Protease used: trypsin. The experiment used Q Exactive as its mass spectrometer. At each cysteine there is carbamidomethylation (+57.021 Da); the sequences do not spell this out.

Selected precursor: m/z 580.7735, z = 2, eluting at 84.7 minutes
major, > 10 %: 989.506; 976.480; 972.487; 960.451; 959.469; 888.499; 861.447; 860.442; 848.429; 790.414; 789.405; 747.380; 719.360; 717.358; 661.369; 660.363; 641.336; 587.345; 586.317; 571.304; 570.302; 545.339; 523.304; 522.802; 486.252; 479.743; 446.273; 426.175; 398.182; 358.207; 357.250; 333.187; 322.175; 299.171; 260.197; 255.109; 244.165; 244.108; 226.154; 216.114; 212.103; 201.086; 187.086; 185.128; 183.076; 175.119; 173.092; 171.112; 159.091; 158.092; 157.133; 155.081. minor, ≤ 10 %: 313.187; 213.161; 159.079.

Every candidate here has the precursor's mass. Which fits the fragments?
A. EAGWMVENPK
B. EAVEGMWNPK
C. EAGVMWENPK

A = EAGWMVENPK. Looking at matched b and y ions, we get 6 for A, 4 for B and 4 for C.

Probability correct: 0.99
Fragment annotation:
- 717.358: y6
- 244.165: y2
- 159.091: imm. W
- 586.317: y5
- 426.175: b4-H2O
- 358.207: y3
- 173.092: a2
- 183.076: b2-H2O
- 960.451: y8
- 226.154: y2-H2O
- 201.086: b2
Probable second peptide in the scan: GLQAEDVIASR, charge 2, m/z 579.81; its peaks: b2 171.112, y1 175.119, b3 299.171, y3 333.187, y4 446.273, y5 545.339, y6 660.363, y7 789.405, y8 860.442